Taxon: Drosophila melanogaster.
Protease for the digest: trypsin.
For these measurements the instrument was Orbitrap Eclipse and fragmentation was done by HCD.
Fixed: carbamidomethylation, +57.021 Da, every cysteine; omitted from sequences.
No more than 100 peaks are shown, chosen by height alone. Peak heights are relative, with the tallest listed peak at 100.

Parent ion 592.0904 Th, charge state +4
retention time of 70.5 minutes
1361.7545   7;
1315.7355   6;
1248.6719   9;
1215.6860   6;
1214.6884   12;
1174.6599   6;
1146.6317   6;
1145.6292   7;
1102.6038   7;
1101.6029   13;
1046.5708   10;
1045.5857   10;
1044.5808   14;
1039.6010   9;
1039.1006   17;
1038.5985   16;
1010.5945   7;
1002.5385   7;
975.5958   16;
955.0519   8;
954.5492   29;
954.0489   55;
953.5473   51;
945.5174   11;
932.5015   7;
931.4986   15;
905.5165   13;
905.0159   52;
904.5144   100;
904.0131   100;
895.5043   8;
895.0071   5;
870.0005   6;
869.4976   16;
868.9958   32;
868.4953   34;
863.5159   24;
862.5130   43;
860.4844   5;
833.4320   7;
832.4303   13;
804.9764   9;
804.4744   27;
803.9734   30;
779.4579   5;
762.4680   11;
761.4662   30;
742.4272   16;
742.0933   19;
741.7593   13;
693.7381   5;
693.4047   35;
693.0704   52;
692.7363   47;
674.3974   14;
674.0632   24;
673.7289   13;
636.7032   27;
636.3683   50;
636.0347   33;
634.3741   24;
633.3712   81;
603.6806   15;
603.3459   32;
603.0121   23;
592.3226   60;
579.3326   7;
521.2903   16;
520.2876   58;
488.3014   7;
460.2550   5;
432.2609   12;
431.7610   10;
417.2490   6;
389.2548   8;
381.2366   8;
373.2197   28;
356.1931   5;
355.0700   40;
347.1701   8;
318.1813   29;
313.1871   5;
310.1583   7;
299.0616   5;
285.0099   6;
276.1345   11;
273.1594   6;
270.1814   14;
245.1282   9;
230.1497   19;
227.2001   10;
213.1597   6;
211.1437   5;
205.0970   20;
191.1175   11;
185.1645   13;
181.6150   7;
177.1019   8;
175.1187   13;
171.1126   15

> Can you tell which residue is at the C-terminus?
Arginine (R)

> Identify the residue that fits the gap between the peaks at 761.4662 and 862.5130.
The step is 101.0468; threonine (T) has residue mass 101.0477 and matches it.

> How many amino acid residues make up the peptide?
Residue count: 22.

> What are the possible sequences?
  AAFGLVAEGFRTAVITKLFPTR 99%

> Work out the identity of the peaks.
y16++ isotope at 904.5144, y16++ at 904.0131, y5 at 633.3712, y4 at 520.2876, y17++ isotope at 954.0489, y19+++ isotope at 693.0704, y16++ 2nd isotope at 905.0159, y17++ at 953.5473, y17+++ isotope at 636.3683, y19+++ at 692.7363, y7 at 862.5130, y19+++ 2nd isotope at 693.4047, y15++ at 868.4953, y17+++ at 636.0347, y16+++ isotope at 603.3459, y15++ isotope at 868.9958, y6 at 761.4662, y14++ at 803.9734, y17++ 2nd isotope at 954.5492, int(FGL) at 318.1813, y3 at 373.2197, y17+++ 2nd isotope at 636.7032, y14++ isotope at 804.4744, y7 isotope at 863.5159, y5 isotope at 634.3741, y18+++ isotope at 674.0632, y16+++ at 603.0121, int(FG) at 205.0970, y20+++ isotope at 742.0933, int(TK) at 230.1497, y19++ isotope at 1039.1006, y8 at 975.5958, y4 isotope at 521.2903, y20+++ 2nd isotope at 742.4272, y19++ at 1038.5985, y15++ 2nd isotope at 869.4976, y16+++ 2nd isotope at 603.6806, int(GL) at 171.1126, y18+++ 2nd isotope at 674.3974, int(GLV) at 270.1814, int(LV-CO) at 185.1645, y1 at 175.1187, y18+++ at 673.7289, y20+++ at 741.7593, y16++ 3rd isotope at 905.5165, a5 at 432.2609, y6 isotope at 762.4680, int(AFG) at 276.1345, y7++ at 431.7610, y19++ 2nd isotope at 1039.6010, y14++ 2nd isotope at 804.9764, int(FP) at 245.1282, y17++ 3rd isotope at 955.0519, y6++ at 381.2366, int(KLF) at 389.2548, b4 at 347.1701, y16-NH3++ at 895.5043, int(FG-CO) at 177.1019, y8++ at 488.3014, y15+++ at 579.3326, y15++ 3rd isotope at 870.0005, int(FGLV) at 417.2490, int(LV) at 213.1597, y3-NH3 at 356.1931, y19+++ 3rd isotope at 693.7381, b5 at 460.2550, y16-H2O++ at 895.0071

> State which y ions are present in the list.
y1, y3, y4, y5, y6, y7, y8, y14, y15, y16, y17, y18, y19 and y20.

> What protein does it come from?
Succinate dehydrogenase [ubiquinone] flavoprotein subunit, mitochondrial (SdhA, Q94523), residues 73 to 94.

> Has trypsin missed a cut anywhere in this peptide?
The missed-cleavage count is 2, with no cut after R11 and K17.

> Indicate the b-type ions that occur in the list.
b4 and b5.